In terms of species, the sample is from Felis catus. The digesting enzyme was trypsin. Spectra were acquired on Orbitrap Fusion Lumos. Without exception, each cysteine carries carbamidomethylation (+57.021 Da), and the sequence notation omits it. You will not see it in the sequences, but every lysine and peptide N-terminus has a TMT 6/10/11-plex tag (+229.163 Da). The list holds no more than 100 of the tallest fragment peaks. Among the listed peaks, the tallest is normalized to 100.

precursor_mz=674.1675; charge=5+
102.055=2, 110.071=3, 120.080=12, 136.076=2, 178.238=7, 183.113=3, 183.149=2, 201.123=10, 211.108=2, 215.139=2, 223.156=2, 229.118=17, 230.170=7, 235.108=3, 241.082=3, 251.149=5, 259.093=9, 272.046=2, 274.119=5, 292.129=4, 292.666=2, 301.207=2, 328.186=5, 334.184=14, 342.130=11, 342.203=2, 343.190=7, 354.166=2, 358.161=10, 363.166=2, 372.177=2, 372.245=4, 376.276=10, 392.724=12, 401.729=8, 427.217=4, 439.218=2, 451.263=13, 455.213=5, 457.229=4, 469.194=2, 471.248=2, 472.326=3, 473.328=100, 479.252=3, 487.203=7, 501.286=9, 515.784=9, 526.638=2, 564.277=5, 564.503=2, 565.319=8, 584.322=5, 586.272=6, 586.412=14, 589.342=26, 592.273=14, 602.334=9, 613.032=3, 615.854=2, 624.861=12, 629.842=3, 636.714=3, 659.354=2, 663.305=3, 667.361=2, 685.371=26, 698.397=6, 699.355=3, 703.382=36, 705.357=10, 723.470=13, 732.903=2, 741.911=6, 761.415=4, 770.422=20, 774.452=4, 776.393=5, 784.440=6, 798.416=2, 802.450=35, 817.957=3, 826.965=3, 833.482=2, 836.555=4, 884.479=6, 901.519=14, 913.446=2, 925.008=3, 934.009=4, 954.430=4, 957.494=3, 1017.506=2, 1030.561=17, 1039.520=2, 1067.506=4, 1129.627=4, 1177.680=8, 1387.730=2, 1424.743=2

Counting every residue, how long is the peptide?
27 amino acid residues.

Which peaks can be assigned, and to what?
102.055 imm. E
110.071 imm. H
120.080 imm. F
183.113 TV-18 internal
201.123 TV internal
211.108 VE-18 internal
223.156 IH-28 internal
229.118 VE internal
230.170 tag ion
235.108 SF internal
241.082 EE-18 internal
251.149 IH internal
259.093 EE internal
274.119 GSF-18 internal
292.129 GSF internal
301.207 b1
328.186 VVE internal
342.130 PED internal
342.203 EIV internal
354.166 EEI-18 internal
358.161 EVE internal
363.166 GSFA internal
372.177 EEI internal
372.245 b2
376.276 y1
455.213 PEDI internal
457.229 VEVE internal
471.248 VEEI internal
473.328 y2
487.203 EVEE internal
501.286 b3
584.322 b4-18
586.412 y3
589.342 y8^2+
592.273 PEDIH internal
602.334 b4
615.854 y9-18^2+
624.861 y9^2+
685.371 b5-18
698.397 y10^2+
703.382 b5
705.357 PEDIHI internal
723.470 y4
732.903 y11-18^2+
741.911 y11^2+
761.415 y12-18^2+
770.422 y12^2+
774.452 a6
784.440 b6-18
802.450 b6
817.957 y13-18^2+
826.965 y13^2+
836.555 y5
884.479 y14^2+
901.519 b7
925.008 y15-18^2+
934.009 y15^2+
1030.561 b8
1129.627 b9
1177.680 y8

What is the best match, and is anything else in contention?
AAETTVVEVEEIVDIGSFAPEDIHIPK (99%)

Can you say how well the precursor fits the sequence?
The mass error is 0.0 ppm, as the calculated m/z is 674.1675.